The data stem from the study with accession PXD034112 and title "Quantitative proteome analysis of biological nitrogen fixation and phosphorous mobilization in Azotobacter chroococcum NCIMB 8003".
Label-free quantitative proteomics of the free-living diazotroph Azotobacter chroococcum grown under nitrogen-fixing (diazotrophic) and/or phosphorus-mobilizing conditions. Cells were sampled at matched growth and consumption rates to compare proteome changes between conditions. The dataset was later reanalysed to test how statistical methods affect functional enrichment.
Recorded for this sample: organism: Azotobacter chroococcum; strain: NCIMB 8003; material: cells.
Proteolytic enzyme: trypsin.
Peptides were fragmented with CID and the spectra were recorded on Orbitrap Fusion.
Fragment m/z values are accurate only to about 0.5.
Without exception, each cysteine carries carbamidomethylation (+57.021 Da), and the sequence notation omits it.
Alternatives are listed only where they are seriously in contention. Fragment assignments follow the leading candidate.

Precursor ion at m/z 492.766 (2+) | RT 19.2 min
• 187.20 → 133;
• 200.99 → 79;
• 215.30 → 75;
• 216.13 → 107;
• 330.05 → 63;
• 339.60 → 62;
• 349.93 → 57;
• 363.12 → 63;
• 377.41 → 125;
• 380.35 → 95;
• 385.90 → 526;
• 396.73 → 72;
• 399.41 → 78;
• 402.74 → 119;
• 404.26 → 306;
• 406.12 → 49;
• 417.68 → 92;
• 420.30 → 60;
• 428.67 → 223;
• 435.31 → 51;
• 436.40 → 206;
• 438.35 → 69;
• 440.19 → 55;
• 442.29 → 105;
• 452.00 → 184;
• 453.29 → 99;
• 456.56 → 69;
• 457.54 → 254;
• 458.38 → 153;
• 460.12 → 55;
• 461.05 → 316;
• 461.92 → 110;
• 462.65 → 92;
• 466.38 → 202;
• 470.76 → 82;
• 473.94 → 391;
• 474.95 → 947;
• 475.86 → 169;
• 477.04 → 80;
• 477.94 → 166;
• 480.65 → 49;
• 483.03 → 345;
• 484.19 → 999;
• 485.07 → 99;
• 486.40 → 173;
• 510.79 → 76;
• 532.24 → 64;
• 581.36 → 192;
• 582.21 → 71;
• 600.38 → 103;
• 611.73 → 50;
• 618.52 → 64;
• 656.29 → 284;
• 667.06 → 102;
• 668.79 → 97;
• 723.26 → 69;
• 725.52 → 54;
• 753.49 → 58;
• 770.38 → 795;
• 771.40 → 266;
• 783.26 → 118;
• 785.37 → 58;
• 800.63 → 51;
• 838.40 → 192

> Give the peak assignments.
| m/z | ion |
|---|---|
| 404.26 | y4 |
| 656.29 | y6 +HD |
| 770.38 | y7 +N |
| 385.90 | y7++ |
| 442.29 | y8++ +L |
| 466.38 | b4 |
| 581.36 | b5 +D |
| 838.40 | b8 +SGL |
| 187.20 | a2 |
| 438.35 | a4 |
| 484.19 | prec-H2O++ |
| 582.21 | b5 isotope |
| 771.40 | y7 isotope |

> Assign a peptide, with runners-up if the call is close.
TLNHDSGLK - high

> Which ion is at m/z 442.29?
The signal at m/z 442.29 is annotated y8++: the last 8 residues (LNHDSGLK), charge 2+.

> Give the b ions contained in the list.
b4, b5 and b8.

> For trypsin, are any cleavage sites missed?
Missed sites: 0.

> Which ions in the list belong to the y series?
y4, y6, y7 and y8.